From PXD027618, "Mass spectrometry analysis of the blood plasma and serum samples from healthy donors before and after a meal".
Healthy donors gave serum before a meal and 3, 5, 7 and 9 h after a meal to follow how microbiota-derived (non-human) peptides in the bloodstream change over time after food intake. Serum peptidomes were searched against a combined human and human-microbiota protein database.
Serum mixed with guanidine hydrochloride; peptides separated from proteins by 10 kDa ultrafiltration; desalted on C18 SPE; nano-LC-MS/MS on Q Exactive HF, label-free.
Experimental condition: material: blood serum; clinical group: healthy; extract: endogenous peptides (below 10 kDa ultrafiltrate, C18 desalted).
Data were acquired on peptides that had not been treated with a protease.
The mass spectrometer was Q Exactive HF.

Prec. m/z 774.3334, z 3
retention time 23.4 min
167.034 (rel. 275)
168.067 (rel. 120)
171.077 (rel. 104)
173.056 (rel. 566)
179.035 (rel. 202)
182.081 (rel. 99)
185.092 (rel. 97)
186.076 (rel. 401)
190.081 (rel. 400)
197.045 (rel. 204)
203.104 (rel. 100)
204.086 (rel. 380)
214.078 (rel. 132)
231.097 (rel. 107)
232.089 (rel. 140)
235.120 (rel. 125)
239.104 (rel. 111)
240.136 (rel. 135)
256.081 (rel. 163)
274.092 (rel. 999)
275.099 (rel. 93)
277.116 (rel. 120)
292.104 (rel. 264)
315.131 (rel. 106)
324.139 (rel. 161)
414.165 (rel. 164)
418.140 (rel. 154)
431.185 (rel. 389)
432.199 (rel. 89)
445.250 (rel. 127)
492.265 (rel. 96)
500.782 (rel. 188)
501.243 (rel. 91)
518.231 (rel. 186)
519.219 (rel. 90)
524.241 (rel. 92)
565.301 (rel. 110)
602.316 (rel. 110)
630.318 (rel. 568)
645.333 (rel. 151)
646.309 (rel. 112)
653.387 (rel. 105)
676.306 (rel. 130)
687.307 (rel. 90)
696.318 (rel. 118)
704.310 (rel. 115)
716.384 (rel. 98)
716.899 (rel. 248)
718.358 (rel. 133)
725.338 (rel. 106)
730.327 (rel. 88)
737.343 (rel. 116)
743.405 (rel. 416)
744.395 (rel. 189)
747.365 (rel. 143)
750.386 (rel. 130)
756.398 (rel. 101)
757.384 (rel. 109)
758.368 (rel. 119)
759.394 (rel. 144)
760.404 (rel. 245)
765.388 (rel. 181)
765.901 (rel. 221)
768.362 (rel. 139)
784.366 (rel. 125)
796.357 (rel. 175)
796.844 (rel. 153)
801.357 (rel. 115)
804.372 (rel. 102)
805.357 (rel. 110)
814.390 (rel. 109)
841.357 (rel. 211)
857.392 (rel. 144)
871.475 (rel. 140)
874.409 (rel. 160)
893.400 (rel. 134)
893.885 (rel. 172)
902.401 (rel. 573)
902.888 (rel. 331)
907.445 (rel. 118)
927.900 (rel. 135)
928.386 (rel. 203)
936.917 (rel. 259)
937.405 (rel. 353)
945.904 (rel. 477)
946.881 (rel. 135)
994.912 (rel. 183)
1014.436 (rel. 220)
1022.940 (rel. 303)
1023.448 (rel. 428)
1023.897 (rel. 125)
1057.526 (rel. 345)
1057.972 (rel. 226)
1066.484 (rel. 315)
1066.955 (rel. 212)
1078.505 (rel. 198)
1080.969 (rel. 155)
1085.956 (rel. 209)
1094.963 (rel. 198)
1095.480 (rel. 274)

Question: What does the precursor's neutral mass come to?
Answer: In daltons, 2319.978, from (m/z − 1.00728) × 3.

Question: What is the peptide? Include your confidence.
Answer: SGSTGQWHSESGSFRPDSPGSGN
Reliability: 99%
Other candidates: none close

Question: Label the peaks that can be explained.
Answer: 173.056 y2-NH3 | 190.081 y2 | 214.078 b3-H2O | 232.089 b3 | 277.116 y3 | 315.131 b4-H2O | 414.165 y5-NH3 | 431.185 y5 | 518.231 b6 | 676.306 a7 | 704.310 b7 | 730.327 y8 | 796.357 b15++ | 841.357 b8 | 893.400 b17-H2O++ | 893.885 b17-NH3++ | 902.401 b17++ | 902.888 b17++ isotope | 928.386 b9 | 936.917 b18-H2O++ | 937.405 b18-NH3++ | 945.904 b18++ | 994.912 y19++ | 1014.436 b20-NH3++ | 1022.940 b20++ | 1023.448 b20++ isotope | 1057.972 b21-NH3++ | 1066.484 b21++ | 1085.956 b22-H2O++ | 1094.963 b22++ | 1095.480 b22++ isotope

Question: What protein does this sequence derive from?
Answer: Fibrinogen alpha chain (FGA, P02671), residues 380 to 402.

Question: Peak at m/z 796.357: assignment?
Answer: The m/z 796.357 peak is b15++, meaning the first 15 residues (SGSTGQWHSESGSFR), charge 2+.

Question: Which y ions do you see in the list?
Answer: y2, y3, y5, y8 and y19.